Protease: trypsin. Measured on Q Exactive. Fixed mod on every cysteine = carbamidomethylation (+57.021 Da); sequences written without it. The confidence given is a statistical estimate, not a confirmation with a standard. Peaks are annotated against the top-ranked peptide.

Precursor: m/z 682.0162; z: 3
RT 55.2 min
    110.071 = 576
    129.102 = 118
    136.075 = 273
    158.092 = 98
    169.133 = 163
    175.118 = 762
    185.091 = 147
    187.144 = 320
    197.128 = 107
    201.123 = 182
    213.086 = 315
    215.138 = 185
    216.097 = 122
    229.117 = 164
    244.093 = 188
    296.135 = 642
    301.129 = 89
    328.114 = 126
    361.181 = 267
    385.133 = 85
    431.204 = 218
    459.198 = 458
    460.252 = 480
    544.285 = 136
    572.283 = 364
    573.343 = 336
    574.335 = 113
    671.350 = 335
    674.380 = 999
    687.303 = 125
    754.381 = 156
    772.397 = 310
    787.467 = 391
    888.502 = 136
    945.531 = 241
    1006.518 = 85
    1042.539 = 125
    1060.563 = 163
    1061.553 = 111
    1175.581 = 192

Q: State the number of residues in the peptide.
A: The peptide has 19 residues.

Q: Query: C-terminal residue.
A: It is arginine (R).

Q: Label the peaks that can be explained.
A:
m/z 175.118: y1 +R
m/z 361.181: y3 +AD
m/z 460.252: y4 +V
m/z 674.380: y6 +TL
m/z 787.467: y7 +L
m/z 945.531: y9 +GT
m/z 1060.563: y10 +N[Deamidated]
m/z 1175.581: y11 +D
m/z 296.135: b3 +TGH
m/z 459.198: b4 +Y
m/z 572.283: b5 +I
m/z 671.350: b6 +V
m/z 772.397: b7 +T
m/z 158.092: y1-NH3
m/z 754.381: b7-H2O
m/z 431.204: a4
m/z 544.285: a5
m/z 185.091: internal-PD-CO
m/z 187.144: internal-TL-CO
m/z 197.128: internal-TL-H2O
m/z 201.123: internal-VT
m/z 213.086: internal-PD
m/z 215.138: internal-TL
m/z 301.129: internal-HY
m/z 328.114: internal-PDN[Deamidated]
m/z 385.133: internal-PDN[Deamidated]G
m/z 110.071: H immonium
m/z 136.075: Y immonium

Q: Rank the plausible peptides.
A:
1) TGHYIVTPDN[Deamidated]GTLTLVADR - 0.99

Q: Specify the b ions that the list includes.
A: b3, b4, b5, b6 and b7.

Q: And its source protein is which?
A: DNA-directed RNA polymerase subunit delta (HMPREF9195_01507, A0AA87NLR2, Treponema medium), residues 116 to 134.

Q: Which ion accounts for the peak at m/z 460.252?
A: That peak, m/z 460.252, is y4: the last 4 residues (VADR), charge 1+.

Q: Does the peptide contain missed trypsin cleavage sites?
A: The peptide contains none.